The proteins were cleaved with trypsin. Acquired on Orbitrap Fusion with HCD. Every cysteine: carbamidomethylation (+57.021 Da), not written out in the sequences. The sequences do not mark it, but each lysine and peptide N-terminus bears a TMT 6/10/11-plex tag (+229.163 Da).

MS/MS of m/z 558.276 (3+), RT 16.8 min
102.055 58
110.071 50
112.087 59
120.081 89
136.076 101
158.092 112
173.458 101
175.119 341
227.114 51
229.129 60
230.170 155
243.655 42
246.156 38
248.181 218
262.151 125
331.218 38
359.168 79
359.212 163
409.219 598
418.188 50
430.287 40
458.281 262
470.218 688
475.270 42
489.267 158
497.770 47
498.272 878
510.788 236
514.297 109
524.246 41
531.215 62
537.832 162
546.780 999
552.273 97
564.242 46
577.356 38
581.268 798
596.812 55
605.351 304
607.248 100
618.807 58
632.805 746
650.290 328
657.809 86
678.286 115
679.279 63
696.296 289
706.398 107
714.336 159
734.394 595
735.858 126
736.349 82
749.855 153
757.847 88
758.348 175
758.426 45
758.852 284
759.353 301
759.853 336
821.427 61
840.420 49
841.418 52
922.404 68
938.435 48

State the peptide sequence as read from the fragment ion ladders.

With a charge of 3+, the precursor at m/z 558.276 amounts to 1671.806 Da as a neutral molecule.

y ladder from the C-terminus, baseline water + proton = 19.018:
y1 175.119: +156.101 = R
y2 246.156: +71.037 = A
y3 409.219: +163.063 = Y
y4 524.246: +115.027 = D
y5 581.268: +57.022 = G
y6 696.296: +115.028 = perhaps D
MH+ - last y ion: 976.52 = a gap that this step does not resolve

Starting from a proton (1.007), the b series reads from the N-terminus:
b1 359.212: +358.205 = E with the terminal +229.16
b2 458.281: +99.069 = V
b3 605.351: +147.070 = F
b4 734.394: +129.043 = E
b5 821.427: +87.033 = S

The complement of y 696.296 lies 156.10 from b 821.427: R

Partial sequence: EVFESR<115.028>GDYAR.

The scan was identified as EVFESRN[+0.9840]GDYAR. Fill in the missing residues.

115.028 Da is N[+0.9840], whose residues add up to 115.027.
Peptide mass: 1671.806 Da (calculated).

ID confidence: 99%
Ion assignments:
- 102.06: imm. E
- 112.09: imm. R-NH3
- 120.08: imm. F
- 136.08: imm. Y
- 158.09: y(1)-NH3
- 175.12: y(1)
- 229.13: y(2)-NH3
- 230.17: intact tag
- 246.16: y(2)
- 331.22: a(1)
- 359.17: int. SRN[+0.9840]
- 359.21: b(1)
- 409.22: y(3)
- 418.19: y(7)-NH3++
- 430.29: a(2)
- 458.28: b(2)
- 470.22: y(8)++
- 489.27: b(6)++
- 524.25: y(4)
- 546.78: b(7)++
- 552.27: precursor-H2O+++
- 564.24: y(5)-NH3
- 577.36: a(3)
- 581.27: y(5)
- 605.35: b(3)
- 632.81: b(9)++
- 657.81: y(11)++
- 678.29: y(6)-H2O
- 696.30: y(6)
- 706.40: a(4)
- 714.34: b(10)++
- 734.39: b(4)
- 749.86: b(11)++
- 821.43: b(5)
- 922.40: y(8)-NH3